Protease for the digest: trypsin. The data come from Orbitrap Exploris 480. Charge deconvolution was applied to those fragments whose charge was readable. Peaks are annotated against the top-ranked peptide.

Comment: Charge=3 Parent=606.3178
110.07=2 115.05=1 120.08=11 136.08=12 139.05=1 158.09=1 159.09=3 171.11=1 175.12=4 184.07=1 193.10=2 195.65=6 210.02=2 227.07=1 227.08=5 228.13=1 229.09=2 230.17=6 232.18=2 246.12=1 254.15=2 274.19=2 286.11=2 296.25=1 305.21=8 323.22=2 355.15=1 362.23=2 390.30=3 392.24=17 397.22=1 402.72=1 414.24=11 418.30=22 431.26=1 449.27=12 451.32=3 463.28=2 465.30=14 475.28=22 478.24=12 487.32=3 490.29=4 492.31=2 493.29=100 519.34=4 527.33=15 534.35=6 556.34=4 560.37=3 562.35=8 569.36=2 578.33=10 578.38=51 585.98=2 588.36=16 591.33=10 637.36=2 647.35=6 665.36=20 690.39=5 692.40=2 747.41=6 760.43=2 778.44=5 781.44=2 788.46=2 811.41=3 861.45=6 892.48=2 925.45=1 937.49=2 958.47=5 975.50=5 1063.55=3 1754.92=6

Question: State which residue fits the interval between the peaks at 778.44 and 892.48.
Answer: The distance between the peaks is 114.04, which fits the residue mass of asparagine (N), 114.04.

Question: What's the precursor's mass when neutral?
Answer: First m/z − 1.00728, then × 3: 1815.932 Da.

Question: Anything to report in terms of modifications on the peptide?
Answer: Affirmative: a TMTpro tag on the N-terminus, carbamidomethylation on C2 and oxidation on M11.

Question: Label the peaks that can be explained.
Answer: immonium Y (136.08) | y1-NH3 (158.09) | y1 (175.12) | y2 (274.19) | int. NNG (286.11) | whole tag (305.21) | a1 (390.30) | y4-CH4SO (414.24) | b1 (418.30) | y4 (478.24) | y5-CH4SO (527.33) | b2 (578.33) | y5 (591.33) | a3 (637.36) | b3-H2O (647.35) | b3 (665.36) | y6-CH4SO (690.39) | y7-CH4SO (747.41) | b4-H2O (760.43) | b4 (778.44) | y7 (811.41) | y8-CH4SO (861.45) | b5 (892.48) | y8 (925.45) | y9-CH4SO (975.50) | b7 (1063.55)

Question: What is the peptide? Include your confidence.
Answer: (tmtpro)-IC(cam)SLNNGYLGM(ox)VR (99%)

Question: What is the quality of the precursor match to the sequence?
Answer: A theoretical m/z of 606.3171 puts the error at +1.1 ppm.

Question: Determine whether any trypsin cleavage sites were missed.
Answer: No missed cleavages.